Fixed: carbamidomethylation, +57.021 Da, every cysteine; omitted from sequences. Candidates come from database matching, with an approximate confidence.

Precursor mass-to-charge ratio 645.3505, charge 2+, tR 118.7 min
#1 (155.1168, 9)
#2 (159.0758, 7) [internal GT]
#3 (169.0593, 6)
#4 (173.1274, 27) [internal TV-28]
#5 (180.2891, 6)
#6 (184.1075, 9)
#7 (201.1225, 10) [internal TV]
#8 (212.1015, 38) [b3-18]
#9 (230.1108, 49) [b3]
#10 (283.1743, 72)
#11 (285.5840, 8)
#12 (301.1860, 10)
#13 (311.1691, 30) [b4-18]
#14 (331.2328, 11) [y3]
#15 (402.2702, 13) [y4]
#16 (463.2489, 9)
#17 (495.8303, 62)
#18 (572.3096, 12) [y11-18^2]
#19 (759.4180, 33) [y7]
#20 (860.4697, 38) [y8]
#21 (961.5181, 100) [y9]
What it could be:
  AGTVTTDLEAAIK (99%)
Elemental formula: C55H96N14O21 | Calculated mass: 1288.6874 Da | Precursor mass error: -0.8 ppm | Explained intensity: 66% | Cleavages seen: 6 of 12

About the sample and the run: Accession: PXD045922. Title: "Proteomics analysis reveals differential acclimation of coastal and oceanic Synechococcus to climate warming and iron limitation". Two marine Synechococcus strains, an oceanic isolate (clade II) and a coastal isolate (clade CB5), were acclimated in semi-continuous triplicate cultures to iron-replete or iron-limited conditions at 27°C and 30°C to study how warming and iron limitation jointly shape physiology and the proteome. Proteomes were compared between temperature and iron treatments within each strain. Sample conditions: organism: Synechococcus sp; material: cells; medium: Aquil synthetic seawater. The digest was prepared with trypsin. Which instrument? Q Exactive.